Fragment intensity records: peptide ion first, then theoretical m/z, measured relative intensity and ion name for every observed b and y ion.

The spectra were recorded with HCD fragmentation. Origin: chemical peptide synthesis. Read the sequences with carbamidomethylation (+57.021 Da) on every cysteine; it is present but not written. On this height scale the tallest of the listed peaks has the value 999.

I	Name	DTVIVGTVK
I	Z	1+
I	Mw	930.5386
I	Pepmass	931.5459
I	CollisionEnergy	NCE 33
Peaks
147.113(141) y1, 217.082(121) b2, 246.181(121) y2
316.150(999) b3, 347.229(192) y3, 404.250(616) y4
429.234(838) b4, 503.319(596) y5, 528.303(232) b5
585.324(101) b6, 616.403(222) y6, 686.372(71) b7
715.471(40) y7, 816.519(61) y8

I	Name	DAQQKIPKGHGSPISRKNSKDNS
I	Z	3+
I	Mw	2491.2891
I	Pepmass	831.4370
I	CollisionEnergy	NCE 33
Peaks
187.071(97) b2, 315.130(129) b3, 443.188(161) b4
550.247(32) y5, 552.301(32) b10 2+, 571.283(64) b5
623.331(64) y11 2+, 624.328(64) b12 2+, 684.367(322) b6
695.358(64) y13 2+, 729.397(32) b14 2+, 763.887(64) y14 2+
856.445(32) y16 2+, 904.972(999) y17 2+, 915.011(32) b17 2+
961.514(290) y18 2+, 1025.561(193) y19 2+, 1079.596(32) b20 2+
1089.591(97) y20 2+, 1245.655(97) y11, 1389.708(32) y13

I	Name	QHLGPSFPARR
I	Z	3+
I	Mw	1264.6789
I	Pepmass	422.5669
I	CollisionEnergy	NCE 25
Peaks
175.119(40) y1, 250.159(70) y4 2+, 266.125(40) b2
323.693(20) y5 2+, 367.209(10) y6 2+, 379.209(30) b3
415.735(220) y7 2+, 444.246(949) y8 2+, 499.310(90) y4
500.788(999) y9 2+, 569.317(40) y10 2+

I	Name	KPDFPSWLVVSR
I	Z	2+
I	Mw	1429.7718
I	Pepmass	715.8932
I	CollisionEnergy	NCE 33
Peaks
175.119(180) y1, 226.155(210) b2, 262.151(60) y2
341.182(130) b3, 361.219(60) y3, 460.288(50) y4
472.272(60) y8 2+, 488.250(200) b4, 545.806(80) y9 2+
573.372(70) y5, 585.321(20) b10 2+, 651.846(160) y11 2+
672.335(30) b6, 759.451(60) y6, 846.483(150) y7
858.414(30) b7, 943.536(999) y8, 971.499(20) b8
1070.567(30) b9, 1090.604(430) y9, 1169.635(20) b10
1205.631(290) y10, 1302.684(460) y11

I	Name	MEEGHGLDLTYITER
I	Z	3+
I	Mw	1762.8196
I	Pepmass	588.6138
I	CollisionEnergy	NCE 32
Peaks
175.119(250) y1, 259.650(40) y4 2+, 261.090(170) b2
304.162(90) y2, 321.121(20) b6 2+, 341.182(50) y5 2+
390.133(20) b3, 405.209(869) y3, 435.177(160) b8 2+
491.719(20) b9 2+, 518.293(999) y4, 542.242(50) b10 2+
584.213(90) b5, 641.235(60) b6, 659.344(90) y11 2+
681.357(939) y5, 687.854(40) y12 2+, 752.376(70) y13 2+
754.319(70) b7, 782.404(440) y6, 816.897(100) y14 2+
869.346(420) b8, 895.488(90) y7, 982.430(170) b9
1010.515(100) y8, 1083.478(100) b10, 1123.599(30) y9
1180.621(100) y10, 1246.541(30) b11

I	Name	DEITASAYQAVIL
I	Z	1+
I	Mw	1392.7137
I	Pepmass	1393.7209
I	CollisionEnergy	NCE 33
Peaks
245.077(611) b2, 245.186(47) y2, 358.161(599) b3
459.209(458) b4, 530.246(411) b5, 617.278(329) b6
688.315(576) b7, 851.378(494) b8, 979.437(153) b9
1050.474(999) b10, 1149.542(94) b11

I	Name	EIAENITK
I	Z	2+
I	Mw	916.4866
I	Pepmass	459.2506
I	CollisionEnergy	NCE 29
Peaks
147.113(150) y1, 243.134(60) b2, 248.160(260) y2
338.187(120) y6 2+, 361.245(80) y3, 394.729(20) y7 2+
475.287(390) y4, 604.330(330) y5, 675.367(999) y6
788.451(20) y7

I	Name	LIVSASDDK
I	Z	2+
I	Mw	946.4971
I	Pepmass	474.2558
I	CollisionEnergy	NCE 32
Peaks
147.113(60) y1, 227.175(390) b2, 262.140(190) y2
326.244(20) b3, 377.167(80) y3, 464.199(140) y4
535.236(150) y5, 622.268(490) y6, 721.336(999) y7
834.420(80) y8

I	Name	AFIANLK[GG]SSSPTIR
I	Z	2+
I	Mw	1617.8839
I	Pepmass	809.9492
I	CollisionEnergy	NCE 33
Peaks
175.119(110) y1, 219.113(460) b2, 288.203(30) y2
332.197(320) b3, 389.251(20) y3, 403.234(80) b4
486.303(250) y4, 495.272(60) y8 2+, 517.277(80) b5
551.814(80) y9 2+, 573.336(150) y5, 608.836(50) y10 2+
630.361(100) b6, 644.354(40) y11 2+, 660.367(260) y6
700.896(30) y12 2+, 747.400(999) y7, 872.499(20) b7
959.531(20) b8, 989.537(799) y8, 1102.621(320) y9
1216.664(490) y10, 1287.702(470) y11, 1400.786(70) y12